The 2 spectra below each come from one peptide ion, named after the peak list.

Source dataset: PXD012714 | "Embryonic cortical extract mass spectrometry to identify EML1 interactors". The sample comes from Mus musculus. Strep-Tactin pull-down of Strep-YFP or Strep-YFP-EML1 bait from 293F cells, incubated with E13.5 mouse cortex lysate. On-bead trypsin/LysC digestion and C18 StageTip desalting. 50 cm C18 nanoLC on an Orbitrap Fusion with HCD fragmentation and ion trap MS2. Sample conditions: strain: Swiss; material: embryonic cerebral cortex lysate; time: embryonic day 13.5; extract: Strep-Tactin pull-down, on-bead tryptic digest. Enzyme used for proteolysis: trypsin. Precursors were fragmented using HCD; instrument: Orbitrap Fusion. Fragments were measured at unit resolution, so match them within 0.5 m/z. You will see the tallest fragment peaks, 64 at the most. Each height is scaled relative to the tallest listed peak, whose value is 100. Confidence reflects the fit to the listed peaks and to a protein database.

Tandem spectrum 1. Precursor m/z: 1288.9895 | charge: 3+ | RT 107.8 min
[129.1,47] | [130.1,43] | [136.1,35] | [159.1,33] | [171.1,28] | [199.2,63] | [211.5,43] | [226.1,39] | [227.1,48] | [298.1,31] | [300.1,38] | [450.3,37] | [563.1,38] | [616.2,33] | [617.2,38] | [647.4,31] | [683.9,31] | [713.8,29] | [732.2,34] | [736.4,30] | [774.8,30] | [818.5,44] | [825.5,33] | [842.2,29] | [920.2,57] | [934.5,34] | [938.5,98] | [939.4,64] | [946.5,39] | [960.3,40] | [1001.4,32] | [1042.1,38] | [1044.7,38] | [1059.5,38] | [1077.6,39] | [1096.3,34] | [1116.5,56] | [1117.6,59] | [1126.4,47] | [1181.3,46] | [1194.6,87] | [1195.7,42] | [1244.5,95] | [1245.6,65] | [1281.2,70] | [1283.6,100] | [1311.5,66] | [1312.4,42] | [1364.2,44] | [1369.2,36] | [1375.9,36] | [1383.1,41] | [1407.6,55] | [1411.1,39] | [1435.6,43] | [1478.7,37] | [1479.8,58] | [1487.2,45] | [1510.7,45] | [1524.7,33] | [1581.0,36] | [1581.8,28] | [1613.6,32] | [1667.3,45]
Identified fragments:
y4: 450.3
y5: 563.1
y8: 818.5
y9: 946.5
y11: 1116.5
y13: 1244.5
y14: 1407.6
y15: 1478.7
b2: 227.1
b5: 617.2
b18++: 1044.7
b21++: 1194.6
b23++: 1311.5
b26++: 1411.1
b28++: 1524.7
a2: 199.2
a6: 736.4
Y immonium: 136.1
y13 13C: 1245.6
Candidate peptides:
1. LLQDFFNGRDLNKSINPDEAVAYGAAVQAAILMGDK: fairly confident

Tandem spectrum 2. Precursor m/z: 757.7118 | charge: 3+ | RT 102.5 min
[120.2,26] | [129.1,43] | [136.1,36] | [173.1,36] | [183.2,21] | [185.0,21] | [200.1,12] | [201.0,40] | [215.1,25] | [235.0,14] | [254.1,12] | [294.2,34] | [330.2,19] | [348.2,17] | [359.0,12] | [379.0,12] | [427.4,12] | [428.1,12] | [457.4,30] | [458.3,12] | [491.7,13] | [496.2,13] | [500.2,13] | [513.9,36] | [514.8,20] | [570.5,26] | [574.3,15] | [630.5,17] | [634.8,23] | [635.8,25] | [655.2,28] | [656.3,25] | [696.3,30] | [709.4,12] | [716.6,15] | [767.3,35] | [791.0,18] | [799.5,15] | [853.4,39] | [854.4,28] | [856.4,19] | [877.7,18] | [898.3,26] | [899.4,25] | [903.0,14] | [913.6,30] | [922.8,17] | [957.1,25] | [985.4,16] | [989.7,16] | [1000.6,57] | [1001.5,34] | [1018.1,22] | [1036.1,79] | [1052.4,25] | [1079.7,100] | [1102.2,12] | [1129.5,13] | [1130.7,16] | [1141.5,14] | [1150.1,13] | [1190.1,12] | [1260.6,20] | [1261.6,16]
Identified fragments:
y2: 294.2
y4: 496.2
y6: 696.3
y7: 767.3
y8: 898.3
y16++: 913.6
y17++: 957.1
y18++: 1000.6
y19++: 1036.1
y20++: 1079.7
b2: 201.0
b4: 359.0
b12: 1260.6
b19++: 989.7
y1-H2O: 129.1
b3-H2O: 254.1
b5-H2O: 428.1
a2: 173.1
b12 13C: 1261.6
Candidate peptides:
1. ISASSATRELDELMASLSDFK: confident